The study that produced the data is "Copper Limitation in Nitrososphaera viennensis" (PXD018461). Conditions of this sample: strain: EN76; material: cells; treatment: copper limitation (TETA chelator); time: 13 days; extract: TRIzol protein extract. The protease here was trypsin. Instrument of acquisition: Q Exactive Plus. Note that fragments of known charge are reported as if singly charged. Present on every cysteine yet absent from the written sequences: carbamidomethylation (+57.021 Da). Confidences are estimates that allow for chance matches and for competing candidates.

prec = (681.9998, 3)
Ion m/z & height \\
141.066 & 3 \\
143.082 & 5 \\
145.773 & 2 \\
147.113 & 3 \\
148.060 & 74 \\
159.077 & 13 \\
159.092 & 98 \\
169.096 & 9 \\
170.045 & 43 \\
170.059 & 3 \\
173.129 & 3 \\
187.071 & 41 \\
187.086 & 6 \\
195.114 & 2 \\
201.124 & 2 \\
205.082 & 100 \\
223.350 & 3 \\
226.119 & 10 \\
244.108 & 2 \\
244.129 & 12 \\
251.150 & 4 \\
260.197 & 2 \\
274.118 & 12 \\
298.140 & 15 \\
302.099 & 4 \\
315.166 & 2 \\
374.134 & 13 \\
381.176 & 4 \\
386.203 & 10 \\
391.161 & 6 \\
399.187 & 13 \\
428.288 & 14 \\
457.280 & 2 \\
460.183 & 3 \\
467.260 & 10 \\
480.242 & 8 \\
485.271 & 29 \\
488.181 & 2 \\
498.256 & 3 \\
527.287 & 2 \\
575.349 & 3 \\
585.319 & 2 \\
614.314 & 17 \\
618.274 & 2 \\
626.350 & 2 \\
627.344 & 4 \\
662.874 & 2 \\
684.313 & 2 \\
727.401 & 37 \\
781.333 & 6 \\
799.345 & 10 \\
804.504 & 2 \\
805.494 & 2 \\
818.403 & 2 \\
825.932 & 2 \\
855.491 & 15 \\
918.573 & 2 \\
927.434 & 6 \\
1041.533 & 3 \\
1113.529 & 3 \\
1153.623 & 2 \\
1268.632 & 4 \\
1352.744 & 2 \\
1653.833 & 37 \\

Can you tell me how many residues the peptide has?
Length: 19 residues.

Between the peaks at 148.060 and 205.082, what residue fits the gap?
The residue mass of glycine (G) is 57.021, which matches the gap of 57.022.

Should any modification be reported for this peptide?
Yes. Modification list: deamidation on Q19.

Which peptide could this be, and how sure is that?
AADKVELKPAETVGEDWGQ[+0.9840]
Estimated probability: 99%
Close rivals: nothing close

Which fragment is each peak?
  148.06 y1 +Q[+0.9840]
  205.08 y2 +G
  391.16 y3 +W
  143.08 b2 +AA
  386.20 b4 +DK
  485.27 b5 +V
  614.31 b6 +E
  727.40 b7 +L
  855.49 b8 +K
  627.34 b12++
  1352.74 b13 +V
  1653.83 b16 +GED
  187.07 y2-H2O
  374.13 y3-NH3
  488.18 y4-H2O
  467.26 b5-H2O
  457.28 a5
  169.10 int. PA
  173.13 int. TV-CO
  201.12 int. TV
  244.11 int. WG
  244.13 int. DK
  298.14 int. PAE
  302.10 int. GED
  315.17 int. ADK
  399.19 int. PAET
  498.26 int. PAETV
  159.09 W immonium

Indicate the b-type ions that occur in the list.
b2, b4, b5, b6, b7, b8, b12, b13 and b16.

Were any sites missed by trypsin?
The enzyme failed to cut after K4, giving a count of 1.